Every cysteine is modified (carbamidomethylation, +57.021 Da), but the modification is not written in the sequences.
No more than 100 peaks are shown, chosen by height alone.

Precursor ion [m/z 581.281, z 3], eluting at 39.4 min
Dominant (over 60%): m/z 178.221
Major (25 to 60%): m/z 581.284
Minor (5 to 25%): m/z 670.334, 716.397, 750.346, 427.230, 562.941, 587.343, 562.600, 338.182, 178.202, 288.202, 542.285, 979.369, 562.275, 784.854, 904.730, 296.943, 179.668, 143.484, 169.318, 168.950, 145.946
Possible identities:
* K(gg)CGAETQHEGLELR [strong]
Bonds covered: 6 of 13
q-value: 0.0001
Protein's organism: Homo sapiens
Order taken from the database: G3-Q7, G10-E12, L13-R14
Assignments:
288.202	y2+
587.343	y5+
716.397	y6+
427.230	y7++
670.334	y12++
750.346	y13++
581.284	parent+++

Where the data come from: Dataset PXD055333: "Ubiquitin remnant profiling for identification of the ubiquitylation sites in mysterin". In terms of species, the sample is from Homo sapiens. Recorded for this sample: strain: HEK293T; material: cells; genotype: mysterin RING finger mutant (H4014N) overexpression; extract: K-ε-GG ubiquitin remnant peptide enrichment. Digest: trypsin. Acquisition details: instrument Orbitrap Fusion Lumos, fragmentation HCD.